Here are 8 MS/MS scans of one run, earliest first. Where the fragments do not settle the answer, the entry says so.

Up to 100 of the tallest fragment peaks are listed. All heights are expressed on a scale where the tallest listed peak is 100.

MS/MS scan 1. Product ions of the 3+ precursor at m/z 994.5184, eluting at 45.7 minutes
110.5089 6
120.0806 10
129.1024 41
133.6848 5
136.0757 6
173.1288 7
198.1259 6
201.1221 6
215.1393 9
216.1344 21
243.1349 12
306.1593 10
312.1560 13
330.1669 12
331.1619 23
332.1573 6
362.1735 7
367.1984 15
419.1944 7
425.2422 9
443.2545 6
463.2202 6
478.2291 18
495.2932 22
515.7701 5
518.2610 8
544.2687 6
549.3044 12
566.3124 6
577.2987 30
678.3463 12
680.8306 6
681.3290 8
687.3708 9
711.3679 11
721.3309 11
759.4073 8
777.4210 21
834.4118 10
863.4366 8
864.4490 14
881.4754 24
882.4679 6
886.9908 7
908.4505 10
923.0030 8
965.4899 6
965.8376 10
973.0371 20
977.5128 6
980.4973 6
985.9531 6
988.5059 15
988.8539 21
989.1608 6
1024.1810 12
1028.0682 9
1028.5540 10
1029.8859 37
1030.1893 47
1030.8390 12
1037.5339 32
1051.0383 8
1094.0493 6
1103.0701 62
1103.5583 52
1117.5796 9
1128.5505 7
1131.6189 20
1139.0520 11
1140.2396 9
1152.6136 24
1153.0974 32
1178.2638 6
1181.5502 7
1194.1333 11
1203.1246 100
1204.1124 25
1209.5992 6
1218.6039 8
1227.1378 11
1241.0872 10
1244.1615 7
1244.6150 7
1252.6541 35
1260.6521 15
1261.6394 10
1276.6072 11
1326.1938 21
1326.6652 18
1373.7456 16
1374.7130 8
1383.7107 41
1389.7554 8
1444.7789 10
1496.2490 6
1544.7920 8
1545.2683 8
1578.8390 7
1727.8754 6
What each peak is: Imm-F (120.0806) | y1-H2O (129.1024) | Imm-Y (136.0757) | internal VT-CO (173.1288) | b2-H2O (198.1259) | internal VT (201.1221) | internal LT (215.1393) | b2 (216.1344) | internal LE (243.1349) | internal LTD-H2O (312.1560) | internal LTD (330.1669) | b3 (331.1619) | internal DFV (362.1735) | y3 (367.1984) | internal DFVT (463.2202) | b4 (478.2291) | y4 (495.2932) | a5 (549.3044) | y10^2 (566.3124) | b5 (577.2987) | b6 (678.3463) | y12^2 (687.3708) | y6 (711.3679) | b7-H2O (759.4073) | b7 (777.4210) | y8-NH3 (864.4490) | y8 (881.4754) | y16^2 (886.9908) | b8 (908.4505) | p-H2O^3 (988.5059) | b19^2 (1051.0383) | y20-H2O^2 (1094.0493) | y20^2 (1103.0701) | y10 (1131.6189) | y21^2 (1152.6136) | y22-H2O^2 (1194.1333) | y22^2 (1203.1246) | y23^2 (1252.6541) | y11 (1260.6521) | y24^2 (1326.1938) | y12 (1373.7456) | y25-H2O^2 (1374.7130) | y25^2 (1383.7107) | y13 (1444.7789)
Sequence: SKDFVTVMETAQSLALEHLGLTDKGYK
Estimated confidence: 99%
Modifications: none
Chemical formula: C132H213N33O43S
Share of listed intensity explained: 55%
Cleavages seen: 16 of 26
Neutral mass: 2980.533 Da

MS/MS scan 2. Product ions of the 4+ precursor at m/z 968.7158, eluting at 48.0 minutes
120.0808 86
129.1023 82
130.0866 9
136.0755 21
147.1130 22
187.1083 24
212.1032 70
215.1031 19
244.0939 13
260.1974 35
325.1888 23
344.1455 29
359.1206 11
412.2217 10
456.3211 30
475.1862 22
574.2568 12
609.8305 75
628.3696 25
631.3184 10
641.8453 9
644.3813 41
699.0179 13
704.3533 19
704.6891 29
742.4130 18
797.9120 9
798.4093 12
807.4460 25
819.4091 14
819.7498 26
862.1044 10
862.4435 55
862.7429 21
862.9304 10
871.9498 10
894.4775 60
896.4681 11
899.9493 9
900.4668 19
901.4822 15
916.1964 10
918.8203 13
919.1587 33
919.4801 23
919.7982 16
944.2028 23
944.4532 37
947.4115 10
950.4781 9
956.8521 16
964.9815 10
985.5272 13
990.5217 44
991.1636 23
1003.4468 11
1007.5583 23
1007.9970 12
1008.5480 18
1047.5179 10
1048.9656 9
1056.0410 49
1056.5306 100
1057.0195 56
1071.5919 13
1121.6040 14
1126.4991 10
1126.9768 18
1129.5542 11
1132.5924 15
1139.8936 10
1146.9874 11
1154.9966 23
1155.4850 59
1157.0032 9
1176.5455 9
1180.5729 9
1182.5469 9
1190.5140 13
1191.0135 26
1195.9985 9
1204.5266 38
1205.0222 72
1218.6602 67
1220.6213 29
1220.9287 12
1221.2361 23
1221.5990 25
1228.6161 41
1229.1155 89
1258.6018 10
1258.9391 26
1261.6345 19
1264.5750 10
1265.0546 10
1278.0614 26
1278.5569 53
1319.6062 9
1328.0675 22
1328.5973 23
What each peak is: Imm-F (120.0808) | y1-H2O (129.1023) | y1-NH3 (130.0866) | Imm-Y (136.0755) | y1 (147.1130) | a2 (187.1083) | b2 (215.1031) | y2 (260.1974) | internal PNI (325.1888) | b3 (344.1455) | internal PNIS (412.2217) | y4 (456.3211) | b4 (475.1862) | b5 (574.2568) | y11^2 (609.8305) | y6 (644.3813) | y7 (807.4460) | y8 (894.4775) | y18^2 (990.5217) | b17^2 (1003.4468) | y9 (1007.5583) | y10 (1121.6040) | b20^2 (1154.9966) | b21-NH3^2 (1195.9985) | b21^2 (1204.5266) | b21^2 iso1 (1205.0222) | y11 (1218.6602) | b22^2 (1278.0614) | b22^2 iso1 (1278.5569)
Sequence: DVEMVNNSEADWHHIDIMDGVFVPNISYGMPVLK
Estimated confidence: 99%
Modifications: none
Chemical formula: C172H259N43O53S3
Share of listed intensity explained: 40%
Cleavages seen: 18 of 33
Neutral mass: 3870.834 Da

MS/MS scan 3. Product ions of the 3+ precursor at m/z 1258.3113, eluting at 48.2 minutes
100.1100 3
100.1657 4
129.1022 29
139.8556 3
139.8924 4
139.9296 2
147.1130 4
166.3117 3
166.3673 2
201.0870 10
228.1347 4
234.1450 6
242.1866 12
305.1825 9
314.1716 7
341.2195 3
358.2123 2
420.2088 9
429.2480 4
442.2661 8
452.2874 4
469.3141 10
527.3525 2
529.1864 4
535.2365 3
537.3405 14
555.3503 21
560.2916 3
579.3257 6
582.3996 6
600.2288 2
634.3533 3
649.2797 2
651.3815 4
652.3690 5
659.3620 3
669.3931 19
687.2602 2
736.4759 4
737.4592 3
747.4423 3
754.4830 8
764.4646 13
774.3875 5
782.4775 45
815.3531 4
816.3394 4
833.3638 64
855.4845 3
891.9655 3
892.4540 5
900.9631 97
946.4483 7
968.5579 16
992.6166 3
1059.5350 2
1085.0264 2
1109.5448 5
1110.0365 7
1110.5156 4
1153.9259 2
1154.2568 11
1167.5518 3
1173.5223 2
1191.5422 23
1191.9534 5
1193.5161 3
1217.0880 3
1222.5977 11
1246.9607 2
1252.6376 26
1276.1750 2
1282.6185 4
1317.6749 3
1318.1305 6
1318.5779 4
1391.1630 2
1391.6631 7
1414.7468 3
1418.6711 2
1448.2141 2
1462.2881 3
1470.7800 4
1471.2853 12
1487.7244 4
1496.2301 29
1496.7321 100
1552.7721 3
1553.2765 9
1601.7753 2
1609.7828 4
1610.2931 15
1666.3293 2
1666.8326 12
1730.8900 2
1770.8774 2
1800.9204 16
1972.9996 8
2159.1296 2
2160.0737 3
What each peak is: y1-H2O (129.1022) | y1 (147.1130) | b2 (201.0870) | internal LN (228.1347) | y2 (234.1450) | internal LK (242.1866) | y3 (305.1825) | b3 (314.1716) | internal LNI (341.2195) | internal PIF (358.2123) | y4 (420.2088) | internal PIFA (429.2480) | b4 (442.2661) | internal LKLN (469.3141) | a5 (527.3525) | internal PSNDD (529.1864) | y5 (535.2365) | b5-H2O (537.3405) | b5 (555.3503) | internal PIFAM (560.2916) | internal PRPID (579.3257) | internal PSNDDA (600.2288) | y6 (649.2797) | b6-H2O (651.3815) | b6-NH3 (652.3690) | internal PIFAMV (659.3620) | b6 (669.3931) | a7 (754.4830) | b7-H2O (764.4646) | y14^2 (774.3875) | b7 (782.4775) | y8-H2O (815.3531) | y8-NH3 (816.3394) | y8 (833.3638) | y16-NH3^2 (892.4540) | y16^2 (900.9631) | y9 (946.4483) | b9 (992.6166) | y10 (1059.5350) | y20^2 (1109.5448) | y31^3 (1153.9259) | y11 (1222.5977) | p-NH3^3 (1252.6376) | b23^2 (1276.1750) | y25^2 (1391.1630) | y25^2 iso1 (1391.6631) | b26^2 (1470.7800) | b26^2 iso1 (1471.2853) | y27-NH3^2 (1487.7244) | y27^2 (1496.2301) | y28^2 (1552.7721) | y28^2 iso1 (1553.2765) | y29^2 (1609.7828) | y30^2 (1666.3293) | y16 (1800.9204) | b18 (1972.9996)
Sequence: EALKLNIPIFAMVDTNSDPRPIDYIIPSNDDASK
Estimated confidence: 99%
Modifications: none
Chemical formula: C167H266N42O55S
Share of listed intensity explained: 67%
Cleavages seen: 20 of 33
Neutral mass: 3771.912 Da

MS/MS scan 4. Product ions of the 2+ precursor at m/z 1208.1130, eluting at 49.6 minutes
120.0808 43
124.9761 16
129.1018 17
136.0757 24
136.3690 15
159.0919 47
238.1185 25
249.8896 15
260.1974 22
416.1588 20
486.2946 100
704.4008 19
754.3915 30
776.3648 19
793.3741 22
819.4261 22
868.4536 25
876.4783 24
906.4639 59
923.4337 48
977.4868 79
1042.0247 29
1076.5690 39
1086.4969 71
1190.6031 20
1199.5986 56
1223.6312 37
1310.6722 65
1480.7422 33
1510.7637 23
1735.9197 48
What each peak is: Imm-F (120.0808) | y1-H2O (129.1018) | y6 (754.3915) | b7 (793.3741) | b8 (906.4639) | b9 (977.4868) | p-NH3^2 (1199.5986)
Sequence: VSFSEDKIAENAKELFDTLMK
Estimated confidence: 60%
Neutral mass: 2414.211 Da

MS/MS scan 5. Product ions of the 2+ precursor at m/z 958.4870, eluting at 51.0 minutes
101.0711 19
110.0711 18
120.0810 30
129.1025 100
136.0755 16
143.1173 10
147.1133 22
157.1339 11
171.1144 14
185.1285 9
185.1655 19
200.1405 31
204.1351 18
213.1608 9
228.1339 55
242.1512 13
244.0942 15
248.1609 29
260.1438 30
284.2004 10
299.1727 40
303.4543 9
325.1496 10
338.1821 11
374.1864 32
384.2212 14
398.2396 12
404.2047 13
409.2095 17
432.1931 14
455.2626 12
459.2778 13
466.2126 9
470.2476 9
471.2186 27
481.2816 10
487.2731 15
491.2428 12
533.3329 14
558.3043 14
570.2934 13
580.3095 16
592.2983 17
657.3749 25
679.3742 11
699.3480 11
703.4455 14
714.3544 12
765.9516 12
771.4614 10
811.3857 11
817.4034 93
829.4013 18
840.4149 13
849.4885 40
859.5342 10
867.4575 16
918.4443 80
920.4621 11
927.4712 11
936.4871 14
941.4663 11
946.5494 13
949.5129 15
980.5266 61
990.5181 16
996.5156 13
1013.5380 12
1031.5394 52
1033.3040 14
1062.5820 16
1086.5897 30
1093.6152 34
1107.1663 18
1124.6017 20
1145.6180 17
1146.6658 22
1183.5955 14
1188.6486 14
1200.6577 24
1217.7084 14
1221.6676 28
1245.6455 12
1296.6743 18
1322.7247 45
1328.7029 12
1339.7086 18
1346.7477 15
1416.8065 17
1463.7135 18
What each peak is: Imm-Q (101.0711) | Imm-F (120.0810) | Imm-Y (136.0755) | y2 (338.1821) | b4 (466.2126) | y4 (580.3095) | y5 (679.3742) | y7 (849.4885) | b8-H2O (918.4443) | y8 (980.5266) | y9 (1093.6152) | y10 (1221.6676) | y11 (1322.7247)
Sequence: FGFNQTQIMGLVELYR
Estimated confidence: 90%
Modifications: none
Chemical formula: C88H134N22O24S
Share of listed intensity explained: 22%
Cleavages seen: 9 of 15
Neutral mass: 1914.959 Da
Looks chimeric with: NLNEVEEIAGNIIGM[+15.9949]NLITPQTSAEGK (3+, m/z 957.82): y1 (147.1133) | y2 (204.1351) | b2 (228.1339) | b4 (471.2186) | b5 (570.2934) | y6 (592.2983) | y8 (817.4034) | b8 (941.4663) | y10 (1031.5394)

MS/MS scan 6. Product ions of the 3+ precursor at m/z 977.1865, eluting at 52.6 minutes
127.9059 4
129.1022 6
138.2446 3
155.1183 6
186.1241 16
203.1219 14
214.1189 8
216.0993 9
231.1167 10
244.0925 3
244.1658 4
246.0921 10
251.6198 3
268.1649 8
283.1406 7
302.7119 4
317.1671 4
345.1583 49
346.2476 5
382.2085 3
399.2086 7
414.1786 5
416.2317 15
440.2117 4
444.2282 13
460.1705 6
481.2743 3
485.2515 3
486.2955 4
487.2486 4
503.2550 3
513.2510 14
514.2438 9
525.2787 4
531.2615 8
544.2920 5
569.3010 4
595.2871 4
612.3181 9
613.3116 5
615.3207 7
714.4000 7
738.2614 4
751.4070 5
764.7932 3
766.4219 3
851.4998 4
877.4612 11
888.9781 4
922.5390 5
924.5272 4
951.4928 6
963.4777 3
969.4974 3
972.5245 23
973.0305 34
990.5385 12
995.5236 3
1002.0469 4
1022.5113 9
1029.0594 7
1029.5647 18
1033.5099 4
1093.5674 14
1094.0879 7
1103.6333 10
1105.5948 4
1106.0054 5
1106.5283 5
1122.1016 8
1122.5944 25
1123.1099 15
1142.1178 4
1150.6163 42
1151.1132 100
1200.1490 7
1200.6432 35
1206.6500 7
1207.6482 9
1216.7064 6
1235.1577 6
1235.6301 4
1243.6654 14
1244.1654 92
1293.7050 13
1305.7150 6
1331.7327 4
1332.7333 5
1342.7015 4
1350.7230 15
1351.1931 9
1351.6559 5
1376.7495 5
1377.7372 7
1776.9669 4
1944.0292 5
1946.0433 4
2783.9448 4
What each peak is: y1-H2O (129.1022) | a2 (203.1219) | internal VGG (214.1189) | b2 (231.1167) | internal GGE (244.0925) | a3 (317.1671) | b3 (345.1583) | y3 (346.2476) | a4 (416.2317) | b4 (444.2282) | y9-NH3^2 (503.2550) | b5-H2O (513.2510) | b5 (531.2615) | b6-H2O (612.3181) | b6-NH3 (613.3116) | y6 (751.4070) | y8 (951.4928) | y19^2 (972.5245) | y19^2 iso1 (973.0305) | y9 (1022.5113) | y20^2 (1029.0594) | y20^2 iso1 (1029.5647) | y10 (1093.5674) | y22^2 (1122.1016) | y23-NH3^2 (1142.1178) | y23^2 (1150.6163) | y23^2 iso1 (1151.1132) | y24^2 (1200.1490) | y11 (1206.6500) | y11 iso1 (1207.6482) | y25-NH3^2 (1235.1577) | y25^2 (1243.6654) | y12 (1305.7150) | y13 (1376.7495) | y19 (1944.0292)
Sequence: VMNVSVGGELPAAAEKAVLAAAEEFEKAK
Estimated confidence: 99%
Modifications: none
Chemical formula: C129H213N33O42S
Share of listed intensity explained: 50%
Cleavages seen: 16 of 28
Neutral mass: 2928.538 Da

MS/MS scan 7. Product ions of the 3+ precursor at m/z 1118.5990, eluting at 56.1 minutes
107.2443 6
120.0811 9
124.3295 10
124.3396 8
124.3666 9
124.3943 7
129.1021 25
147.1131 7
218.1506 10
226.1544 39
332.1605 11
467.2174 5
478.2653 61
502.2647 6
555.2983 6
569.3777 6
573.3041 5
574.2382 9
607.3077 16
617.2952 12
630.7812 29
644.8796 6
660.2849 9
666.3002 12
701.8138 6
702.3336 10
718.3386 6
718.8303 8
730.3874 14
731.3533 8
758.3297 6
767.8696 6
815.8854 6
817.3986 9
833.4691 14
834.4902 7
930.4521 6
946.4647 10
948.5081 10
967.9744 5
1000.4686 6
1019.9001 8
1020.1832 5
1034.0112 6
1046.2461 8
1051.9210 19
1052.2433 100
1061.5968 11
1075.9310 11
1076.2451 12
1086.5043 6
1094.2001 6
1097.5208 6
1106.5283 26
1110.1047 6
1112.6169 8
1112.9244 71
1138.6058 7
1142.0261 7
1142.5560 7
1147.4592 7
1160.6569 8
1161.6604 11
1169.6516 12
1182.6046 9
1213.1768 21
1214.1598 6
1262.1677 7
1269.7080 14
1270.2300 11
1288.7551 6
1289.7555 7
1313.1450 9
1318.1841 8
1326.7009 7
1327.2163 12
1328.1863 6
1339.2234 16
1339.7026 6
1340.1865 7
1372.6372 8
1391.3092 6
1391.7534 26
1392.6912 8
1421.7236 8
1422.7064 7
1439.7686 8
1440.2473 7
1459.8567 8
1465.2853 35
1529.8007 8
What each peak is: Imm-F (120.0811) | y1-H2O (129.1021) | y1 (147.1131) | y2 (218.1506) | internal PYA (332.1605) | y4 (478.2653) | internal PKFE (502.2647) | b5-H2O (555.2983) | b5 (573.3041) | y5 (607.3077) | internal PKFED (617.2952) | y11^2 (644.8796) | b13^2 (718.3386) | b14^2 (767.8696) | b15-NH3^2 (815.8854) | y7 (833.4691) | b8 (930.4521) | y8 (948.5081) | b18-H2O^2 (967.9744) | b9-NH3 (1000.4686) | y9 (1061.5968) | y20-NH3^2 (1110.1047) | p-NH3^3 (1112.9244) | b21-NH3^2 (1138.6058) | y10 (1160.6569) | y10 iso1 (1161.6604) | y11 (1288.7551) | y11 iso1 (1289.7555)
Sequence: EAPKFEDLSTSTEVLFTGIKVIDLIEPYAK
Estimated confidence: 90%
Modifications: none
Chemical formula: C155H245N33O49
Share of listed intensity explained: 33%
Cleavages seen: 13 of 29
Neutral mass: 3352.775 Da

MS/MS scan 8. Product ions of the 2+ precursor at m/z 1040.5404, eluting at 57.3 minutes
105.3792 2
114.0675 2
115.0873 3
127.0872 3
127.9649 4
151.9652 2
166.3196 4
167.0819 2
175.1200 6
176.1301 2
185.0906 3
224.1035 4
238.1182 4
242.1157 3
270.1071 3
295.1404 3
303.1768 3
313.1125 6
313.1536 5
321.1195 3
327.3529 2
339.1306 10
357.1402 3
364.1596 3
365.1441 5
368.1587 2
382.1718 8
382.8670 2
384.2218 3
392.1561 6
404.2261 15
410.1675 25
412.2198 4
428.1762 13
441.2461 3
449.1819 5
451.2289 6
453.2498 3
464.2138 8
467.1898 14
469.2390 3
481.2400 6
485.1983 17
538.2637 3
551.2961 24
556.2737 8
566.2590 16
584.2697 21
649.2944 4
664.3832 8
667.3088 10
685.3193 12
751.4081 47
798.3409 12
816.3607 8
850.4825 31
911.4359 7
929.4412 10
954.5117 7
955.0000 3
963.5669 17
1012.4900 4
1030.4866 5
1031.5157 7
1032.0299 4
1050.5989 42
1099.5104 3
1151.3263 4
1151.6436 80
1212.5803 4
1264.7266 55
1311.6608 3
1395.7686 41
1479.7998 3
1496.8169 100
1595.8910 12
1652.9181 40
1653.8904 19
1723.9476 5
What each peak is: internal PS-H2O (167.0819) | y1 (175.1200) | internal PS (185.0906) | a3 (242.1157) | b3 (270.1071) | y2 (303.1768) | internal GPSA (313.1536) | b4-H2O (339.1306) | b4 (357.1402) | y3 (404.2261) | b5-H2O (410.1675) | internal PSAGV (412.2198) | b5 (428.1762) | b6-H2O (467.1898) | b6 (485.1983) | y4 (551.2961) | a7 (556.2737) | b7-H2O (566.2590) | b7 (584.2697) | y5 (664.3832) | b8-H2O (667.3088) | b8 (685.3193) | y6 (751.4081) | b9-H2O (798.3409) | b9 (816.3607) | y7 (850.4825) | b10-H2O (911.4359) | b10 (929.4412) | y18^2 (954.5117) | y8 (963.5669) | b11-H2O (1012.4900) | b11 (1030.4866) | p-NH3^2 (1032.0299) | y9 (1050.5989) | b12-H2O (1099.5104) | y10 (1151.6436) | b13-H2O (1212.5803) | y11 (1264.7266) | b14-H2O (1311.6608) | y12 (1395.7686) | y13-NH3 (1479.7998) | y13 (1496.8169) | y14 (1595.8910) | y15 (1652.9181) | y16 (1723.9476)
Sequence: DGPSAGVTMLTSLVSLFTQR
Estimated confidence: 99%
Modifications: none
Chemical formula: C90H150N24O30S
Share of listed intensity explained: 84%
Cleavages seen: 18 of 19
Neutral mass: 2079.066 Da

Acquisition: Organisms in this study: Cellulophaga lytica and Pseudosulfitobacter pseudonitzschiae. Sample details: material: cells from agar colonies; medium: RMAR agar (1.2% agar). Digestion enzyme: trypsin. Which instrument and fragmentation? Orbitrap Exploris 480 and HCD.